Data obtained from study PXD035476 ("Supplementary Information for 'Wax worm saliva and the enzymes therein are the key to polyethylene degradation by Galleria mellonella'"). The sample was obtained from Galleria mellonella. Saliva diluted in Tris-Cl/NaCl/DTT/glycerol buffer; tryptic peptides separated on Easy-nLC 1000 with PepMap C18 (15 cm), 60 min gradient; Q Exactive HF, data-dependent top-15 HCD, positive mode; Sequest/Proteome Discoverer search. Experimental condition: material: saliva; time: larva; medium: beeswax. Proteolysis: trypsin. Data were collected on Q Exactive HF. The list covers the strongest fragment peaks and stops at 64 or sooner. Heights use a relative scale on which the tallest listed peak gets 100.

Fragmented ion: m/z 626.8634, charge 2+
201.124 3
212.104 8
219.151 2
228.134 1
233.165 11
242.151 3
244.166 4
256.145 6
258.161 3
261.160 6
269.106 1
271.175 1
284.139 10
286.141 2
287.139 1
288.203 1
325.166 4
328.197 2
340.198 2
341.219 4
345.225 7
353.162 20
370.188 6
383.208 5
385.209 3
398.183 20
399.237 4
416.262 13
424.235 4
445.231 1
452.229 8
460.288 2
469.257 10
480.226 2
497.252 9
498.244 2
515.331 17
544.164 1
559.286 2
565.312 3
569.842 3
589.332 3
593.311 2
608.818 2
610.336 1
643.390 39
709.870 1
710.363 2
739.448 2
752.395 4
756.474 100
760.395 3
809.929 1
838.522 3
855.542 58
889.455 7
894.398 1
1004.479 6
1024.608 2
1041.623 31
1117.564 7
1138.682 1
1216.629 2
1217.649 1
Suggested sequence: (+57.02)-GPWVLQVAGLR
Conf.: 0.85
Lower-ranked matches: none close
Elemental formula: C58H93N17O14 | Precursor error: +2.8 ppm | Share of listed intensity explained: 74% | Bonds covered: 9 of 10 | Residues the ladder does not order: L10-R11
Identified fragments:
201.124 3 none
212.104 8 b2
219.151 2 none
228.134 1 int(QV)
233.165 11 none
242.151 3 int(LQ)
244.166 4 none
256.145 6 int(PW-CO)
258.161 3 none
261.160 6 none
269.106 1 none
271.175 1 y2-NH3
284.139 10 int(PW)
286.141 2 none
287.139 1 none
288.203 1 y2
325.166 4 none
328.197 2 y3-NH3
340.198 2 none
341.219 4 int(VLQ)
345.225 7 y3
353.162 20 none
370.188 6 a3
383.208 5 int(PWV)
385.209 3 none
398.183 20 b3
399.237 4 y4-NH3
416.262 13 y4
424.235 4 none
445.231 1 none
452.229 8 none
460.288 2 none
469.257 10 a4
480.226 2 none
497.252 9 b4
498.244 2 none
515.331 17 y5
544.164 1 none
559.286 2 none
565.312 3 none
569.842 3 y10++
589.332 3 none
593.311 2 none
608.818 2 none
610.336 1 b5
643.390 39 y6
709.870 1 none
710.363 2 none
739.448 2 y7-NH3
752.395 4 none
756.474 100 y7
760.395 3 none
809.929 1 none
838.522 3 y8-NH3
855.542 58 y8
889.455 7 none
894.398 1 none
1004.479 6 none
1024.608 2 none
1041.623 31 y9
1117.564 7 none
1138.682 1 y10
1216.629 2 none
1217.649 1 none